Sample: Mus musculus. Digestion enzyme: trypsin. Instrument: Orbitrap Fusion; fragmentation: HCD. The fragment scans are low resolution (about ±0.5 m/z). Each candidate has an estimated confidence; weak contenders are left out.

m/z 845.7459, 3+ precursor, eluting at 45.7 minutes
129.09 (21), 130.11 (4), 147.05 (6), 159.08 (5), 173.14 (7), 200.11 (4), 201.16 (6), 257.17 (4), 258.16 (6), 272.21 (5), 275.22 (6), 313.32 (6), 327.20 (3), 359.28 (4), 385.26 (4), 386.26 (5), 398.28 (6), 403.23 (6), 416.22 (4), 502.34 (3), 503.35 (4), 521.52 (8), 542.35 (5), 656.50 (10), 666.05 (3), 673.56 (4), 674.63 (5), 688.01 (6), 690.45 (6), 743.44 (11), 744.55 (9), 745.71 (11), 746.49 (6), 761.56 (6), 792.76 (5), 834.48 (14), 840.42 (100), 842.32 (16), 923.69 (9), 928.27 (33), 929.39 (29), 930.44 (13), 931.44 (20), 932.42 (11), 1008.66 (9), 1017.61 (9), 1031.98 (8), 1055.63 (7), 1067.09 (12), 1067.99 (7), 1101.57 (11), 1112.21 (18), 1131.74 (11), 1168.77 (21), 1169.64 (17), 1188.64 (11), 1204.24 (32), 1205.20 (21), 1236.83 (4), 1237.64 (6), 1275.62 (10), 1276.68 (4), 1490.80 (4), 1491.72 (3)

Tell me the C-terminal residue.
Lysine (K)

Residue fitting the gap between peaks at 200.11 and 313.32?
The distance between the peaks is 113.21, which fits the residue mass of leucine or isoleucine (L/I), 113.08.

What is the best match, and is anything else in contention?
KAINDLDRDFWNNNESTVQQK - confident, 99%

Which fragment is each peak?
  129.09 y1-H2O
  147.05 y1
  159.08 W immonium
  200.11 b2
  257.17 y2-H2O
  258.16 y2-NH3
  275.22 y2
  313.32 b3
  385.26 y3-H2O
  403.23 y3
  502.34 y4
  521.52 b9^2
  542.35 b5
  674.63 y11^2
  688.01 b11^2
  690.45 y6
  923.69 b15^2
  1008.66 b17-H2O^2
  1017.61 b17^2
  1067.09 b18^2
  1112.21 y18^2
  1168.77 y19^2
  1188.64 b10
  1204.24 y20^2

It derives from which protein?
Isoform 3 of Synaptotagmin-7 (Syt7, Q9R0N7-3), residues 69 to 89; it is shared, with other genes numbering 3.